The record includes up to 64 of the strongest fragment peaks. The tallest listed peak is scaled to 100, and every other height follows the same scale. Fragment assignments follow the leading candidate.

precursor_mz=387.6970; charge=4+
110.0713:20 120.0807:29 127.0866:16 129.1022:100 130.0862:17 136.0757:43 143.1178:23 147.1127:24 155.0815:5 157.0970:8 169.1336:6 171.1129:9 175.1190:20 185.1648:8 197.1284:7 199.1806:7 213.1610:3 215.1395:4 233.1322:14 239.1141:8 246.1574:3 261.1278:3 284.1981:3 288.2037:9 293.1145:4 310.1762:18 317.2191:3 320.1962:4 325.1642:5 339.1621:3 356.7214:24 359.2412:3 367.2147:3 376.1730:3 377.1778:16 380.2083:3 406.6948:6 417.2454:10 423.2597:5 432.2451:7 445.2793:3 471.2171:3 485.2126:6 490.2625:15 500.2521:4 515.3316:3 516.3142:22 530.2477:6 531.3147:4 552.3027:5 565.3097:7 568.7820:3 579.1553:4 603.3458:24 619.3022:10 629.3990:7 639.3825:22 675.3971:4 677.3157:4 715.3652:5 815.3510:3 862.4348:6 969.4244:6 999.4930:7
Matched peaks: 147.1127 (y(1) +K), 310.1762 (y(2) +Y), 423.2597 (y(3) +I), 552.3027 (y(4) +E), 715.3652 (y(5) +Y), 862.4348 (y(6) +F), 999.4930 (y(7) +H), 500.2521 (y(7)^2), 568.7820 (y(8)^2 +H), 619.3022 (y(9)^2 +T), 157.0970 (b(2) +GV), 130.0862 (y(1)-17), 129.1022 (a(2)), 127.0866 (internal GP-28), 155.0815 (internal GP), 239.1141 (internal TH), 293.1145 (internal YE), 376.1730 (internal THH), 110.0713 (imm. H), 120.0807 (imm. F), 136.0757 (imm. Y)
Interpretation: GVGPTHHFYEIYK (near certain)
Modified residues: none | Monoisotopic mass: 1546.7569 Da | Error: +1.3 ppm | Matched intensity: 49% | Cleavages seen: 10 of 12 | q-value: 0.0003 | Species: Dehalobacter restrictus | Precursor neutral mass: 1546.759 Da | Residues the ladder does not order: G1-V2, G3-P4

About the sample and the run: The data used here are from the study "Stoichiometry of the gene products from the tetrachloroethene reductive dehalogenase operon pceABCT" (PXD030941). The biological source of the sample is Dehalobacter restrictus. Protein digestion was performed with trypsin. Recorded with HCD fragmentation (instrument: Orbitrap Exploris 480).